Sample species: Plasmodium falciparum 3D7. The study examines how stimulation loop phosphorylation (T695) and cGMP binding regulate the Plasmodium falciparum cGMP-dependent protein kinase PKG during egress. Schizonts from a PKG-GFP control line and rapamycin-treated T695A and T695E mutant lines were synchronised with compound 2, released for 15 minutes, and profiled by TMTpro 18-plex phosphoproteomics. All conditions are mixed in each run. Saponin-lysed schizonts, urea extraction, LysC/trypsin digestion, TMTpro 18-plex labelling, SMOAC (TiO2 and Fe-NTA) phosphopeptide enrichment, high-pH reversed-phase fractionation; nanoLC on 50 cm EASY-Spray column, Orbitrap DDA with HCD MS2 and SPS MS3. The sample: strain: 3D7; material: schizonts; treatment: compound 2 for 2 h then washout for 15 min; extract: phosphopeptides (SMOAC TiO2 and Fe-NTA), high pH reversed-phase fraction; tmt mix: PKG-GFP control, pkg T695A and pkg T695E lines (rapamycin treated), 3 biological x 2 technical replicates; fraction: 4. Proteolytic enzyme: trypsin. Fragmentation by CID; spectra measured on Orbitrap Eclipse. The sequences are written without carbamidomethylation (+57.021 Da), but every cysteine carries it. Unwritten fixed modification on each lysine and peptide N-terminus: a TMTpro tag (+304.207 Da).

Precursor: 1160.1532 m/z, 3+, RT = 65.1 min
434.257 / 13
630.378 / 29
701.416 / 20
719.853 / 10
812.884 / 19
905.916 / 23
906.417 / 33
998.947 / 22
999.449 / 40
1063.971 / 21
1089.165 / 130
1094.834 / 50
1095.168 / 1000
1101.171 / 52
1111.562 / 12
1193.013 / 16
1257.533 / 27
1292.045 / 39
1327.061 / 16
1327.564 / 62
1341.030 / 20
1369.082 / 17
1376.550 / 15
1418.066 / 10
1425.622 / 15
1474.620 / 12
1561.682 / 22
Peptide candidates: {"EIT(+79.97)AS(+79.97)EEEEGEGEGEREGEEEEEK": "90%"}
Theoretical neutral mass: 3477.4366 Da
Intensity explained: 13%
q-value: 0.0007
Protein match: Heat shock protein 90 (PF3D7_0708400, Q8IC05)
Organism: Plasmodium falciparum
Observed mass: 3477.438 Da
Order not fixed by the main ion series: I2-E9, G10-E11, G12-E13, G14-E15, R16-K24
Peak assignments: y9(2+) (719.853); y11(2+) (812.884); y13(2+) (905.916); y15(2+) (998.947); b1 (434.257); y21-98(2+) (1327.061); b3-98 (630.378); b4-98 (701.416); y13(2+) M+1 (906.417); y15(2+) M+1 (999.449)